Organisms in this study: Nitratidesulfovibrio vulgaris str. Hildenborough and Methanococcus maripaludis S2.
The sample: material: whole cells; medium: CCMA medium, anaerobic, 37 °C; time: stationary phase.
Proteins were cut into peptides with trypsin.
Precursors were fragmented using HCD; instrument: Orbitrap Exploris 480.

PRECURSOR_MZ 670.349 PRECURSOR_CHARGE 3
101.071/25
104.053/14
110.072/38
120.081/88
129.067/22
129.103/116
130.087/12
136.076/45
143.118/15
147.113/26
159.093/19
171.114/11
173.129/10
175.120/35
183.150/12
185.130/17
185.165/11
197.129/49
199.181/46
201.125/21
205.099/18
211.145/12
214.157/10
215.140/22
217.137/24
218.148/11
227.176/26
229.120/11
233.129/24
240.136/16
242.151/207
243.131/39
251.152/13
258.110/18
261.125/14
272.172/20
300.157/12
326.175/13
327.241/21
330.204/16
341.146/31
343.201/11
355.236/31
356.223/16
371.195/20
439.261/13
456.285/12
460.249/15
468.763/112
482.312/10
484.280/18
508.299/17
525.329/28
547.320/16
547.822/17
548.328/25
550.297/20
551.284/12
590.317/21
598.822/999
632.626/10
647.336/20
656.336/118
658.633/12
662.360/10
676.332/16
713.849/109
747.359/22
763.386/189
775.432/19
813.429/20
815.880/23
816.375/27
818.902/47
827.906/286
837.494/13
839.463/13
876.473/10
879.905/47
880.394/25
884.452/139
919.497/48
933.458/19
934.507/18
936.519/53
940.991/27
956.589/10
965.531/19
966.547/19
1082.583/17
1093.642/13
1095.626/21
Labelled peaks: {"101.071": "a2", "129.067": "b2", "136.076": "imm Y", "159.093": "imm W", "175.120": "y1", "185.130": "int(AL)", "199.181": "int(LL-CO)", "201.125": "int(EV-CO)", "214.157": "a3", "227.176": "int(LL)", "229.120": "int(EV)", "233.129": "int(PY-CO)", "242.151": "b3", "261.125": "int(PY)", "272.172": "y2", "327.241": "a4", "355.236": "b4", "456.285": "a5", "460.249": "y7-NH3^2", "468.763": "y7^2", "484.280": "b5", "508.299": "y4-NH3", "525.329": "y4", "550.297": "y8^2", "598.822": "y9^2", "647.336": "y10-H2O^2", "656.336": "y10^2", "713.849": "y11^2", "763.386": "y12^2", "818.902": "y13-H2O^2", "827.906": "y13^2", "839.463": "y6", "884.452": "y14^2", "919.497": "y7-NH3", "936.519": "y7", "940.991": "y15^2"}
Peptide call: GALLEVDDPYPWQPRPR, secure
Monoisotopic mass: 2008.0167 Da | Cleavages seen: 13 of 16 | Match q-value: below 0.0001 | Protein's organism: Nitratidesulfovibrio vulgaris